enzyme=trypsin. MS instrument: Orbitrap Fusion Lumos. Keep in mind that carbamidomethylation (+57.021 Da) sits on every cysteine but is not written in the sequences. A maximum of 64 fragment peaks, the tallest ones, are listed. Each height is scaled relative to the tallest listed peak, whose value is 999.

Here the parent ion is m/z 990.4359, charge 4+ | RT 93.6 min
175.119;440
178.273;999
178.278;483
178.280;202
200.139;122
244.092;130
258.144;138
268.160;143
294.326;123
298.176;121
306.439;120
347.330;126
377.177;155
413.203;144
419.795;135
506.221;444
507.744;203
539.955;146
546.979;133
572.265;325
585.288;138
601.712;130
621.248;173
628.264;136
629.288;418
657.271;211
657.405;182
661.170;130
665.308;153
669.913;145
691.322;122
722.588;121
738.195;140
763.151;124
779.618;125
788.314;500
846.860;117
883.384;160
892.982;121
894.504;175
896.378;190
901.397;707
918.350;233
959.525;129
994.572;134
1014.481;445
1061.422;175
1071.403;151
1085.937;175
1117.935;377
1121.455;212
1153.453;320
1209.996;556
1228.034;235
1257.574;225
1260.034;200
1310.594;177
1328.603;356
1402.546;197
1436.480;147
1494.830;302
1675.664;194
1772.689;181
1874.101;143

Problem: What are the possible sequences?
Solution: DPVTDEMILEGGALVLADNGICCIDEFDKM[Oxidation]DESDR (prob. 0.95)

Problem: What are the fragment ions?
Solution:
* 175.119 = y1
* 244.092 = internal EGG
* 298.176 = internal PVT
* 377.177 = y3
* 413.203 = b4
* 506.221 = y4
* 621.248 = y5
* 657.271 = b6
* 788.314 = b7
* 883.384 = b8-H2O
* 896.378 = y7
* 901.397 = b8
* 918.350 = y14 2+
* 1014.481 = b9
* 1085.937 = y18-CH4SO 2+
* 1117.935 = y18 2+
* 1121.455 = y19-CH4SO 2+
* 1153.453 = y19 2+
* 1209.996 = y20 2+
* 1257.574 = b12
* 1310.594 = b13-H2O
* 1328.603 = b13
* 1402.546 = y11
* 1675.664 = y13

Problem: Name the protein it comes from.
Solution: DNA replication licensing factor MCM7 (MCM7, P38132), residues 500 to 534.

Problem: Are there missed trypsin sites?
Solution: The enzyme failed to cut after K29, giving a count of 1.

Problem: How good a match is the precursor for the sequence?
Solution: Referenced to the computed m/z of 990.4389, the error is -3.0 ppm.